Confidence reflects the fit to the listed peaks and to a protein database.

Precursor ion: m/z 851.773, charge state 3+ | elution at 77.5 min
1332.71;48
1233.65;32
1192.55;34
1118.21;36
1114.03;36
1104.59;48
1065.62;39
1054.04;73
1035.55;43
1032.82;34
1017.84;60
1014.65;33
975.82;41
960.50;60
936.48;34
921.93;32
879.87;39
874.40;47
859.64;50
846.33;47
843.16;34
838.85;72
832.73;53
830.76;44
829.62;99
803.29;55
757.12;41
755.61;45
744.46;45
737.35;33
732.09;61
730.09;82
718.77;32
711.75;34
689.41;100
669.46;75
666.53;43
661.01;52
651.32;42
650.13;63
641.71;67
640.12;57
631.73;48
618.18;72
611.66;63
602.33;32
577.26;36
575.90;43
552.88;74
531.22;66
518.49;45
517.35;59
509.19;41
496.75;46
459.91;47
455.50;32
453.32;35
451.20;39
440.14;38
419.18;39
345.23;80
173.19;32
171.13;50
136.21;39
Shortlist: {"GHAGAAGPFVAVSVVDTGTGIASADLGR": 0.90}
Mods: none | Molecular formula: C110H177N33O37 | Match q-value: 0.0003 | Observed mass: 2552.297 Da | Order not shown by the fragments: G1-A11, S13-V14, T17-G18, G20-I21, A24-D25, L26-R28
Interpreted peaks:
345.23  y3
531.22  y5
611.66  b14(2+)
618.18  y6
661.01  b15(2+)
689.41  y7
718.77  b16(2+)
859.64  y9
936.48  b11
960.50  y10
1035.55  b12
1233.65  y13
1332.71  y14

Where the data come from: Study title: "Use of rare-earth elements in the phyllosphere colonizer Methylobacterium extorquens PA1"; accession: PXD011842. The origin of the sample is Methylorubrum extorquens PA1. Recorded for this sample: strain: PA1; material: bacterial cells. Protein digestion was performed with trypsin. Spectra were acquired by HCD fragmentation; the instrument was Orbitrap Fusion. Fragment m/z values are accurate only to about 0.5.